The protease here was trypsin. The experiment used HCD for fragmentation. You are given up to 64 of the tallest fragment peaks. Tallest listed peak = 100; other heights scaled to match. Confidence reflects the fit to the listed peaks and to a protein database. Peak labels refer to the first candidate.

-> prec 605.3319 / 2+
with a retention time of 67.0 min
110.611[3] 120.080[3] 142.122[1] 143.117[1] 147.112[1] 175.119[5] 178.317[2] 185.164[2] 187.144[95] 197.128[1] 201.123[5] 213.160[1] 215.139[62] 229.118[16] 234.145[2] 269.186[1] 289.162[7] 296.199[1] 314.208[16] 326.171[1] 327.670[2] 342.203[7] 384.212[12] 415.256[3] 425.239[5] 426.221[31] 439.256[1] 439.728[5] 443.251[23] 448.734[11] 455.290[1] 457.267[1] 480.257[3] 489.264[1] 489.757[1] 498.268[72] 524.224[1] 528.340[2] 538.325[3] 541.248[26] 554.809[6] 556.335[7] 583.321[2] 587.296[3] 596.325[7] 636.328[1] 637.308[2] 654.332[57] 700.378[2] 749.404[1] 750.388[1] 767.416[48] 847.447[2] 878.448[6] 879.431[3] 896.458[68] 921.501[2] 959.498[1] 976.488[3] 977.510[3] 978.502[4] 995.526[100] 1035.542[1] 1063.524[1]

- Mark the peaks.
  175.12 y1 | 289.16 y2 | 426.22 y3 | 541.25 y4 | 654.33 y5 | 327.67 y5 2+ | 767.42 y6 | 384.21 y6 2+ | 896.46 y7 | 448.73 y7 2+ | 995.53 y8 | 498.27 y8 2+ | 554.81 y9 2+ | 215.14 b2 | 314.21 b3 | 443.25 b4 | 556.34 b5 | 921.50 b8 | 1035.54 b9 | 524.22 y4-NH3 | 636.33 y5-H2O | 637.31 y5-NH3 | 749.40 y6-H2O | 750.39 y6-NH3 | 878.45 y7-H2O | 879.43 y7-NH3 | 439.73 y7-H2O 2+ | 977.51 y8-H2O | 978.50 y8-NH3 | 489.26 y8-H2O 2+ | 489.76 y8-NH3 2+ | 197.13 b2-H2O | 296.20 b3-H2O | 425.24 b4-H2O | 538.33 b5-H2O | 187.14 a2 | 415.26 a4 | 528.34 a5 | 596.33 p-H2O 2+ | 185.16 internal IV-CO | 201.12 internal VE-CO | 213.16 internal IV | 229.12 internal VE | 342.20 internal IVE | 455.29 internal IVEI

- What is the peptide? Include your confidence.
  TIVEIIDHNR
Chance of being right: 99%

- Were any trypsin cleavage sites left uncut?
  No.

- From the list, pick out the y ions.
  y1, y2, y3, y4, y5, y6, y7, y8 and y9.

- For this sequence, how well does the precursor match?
  By calculation the m/z is 605.3329, which means an error of -1.7 ppm.

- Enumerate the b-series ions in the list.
  b2, b3, b4, b5, b8 and b9.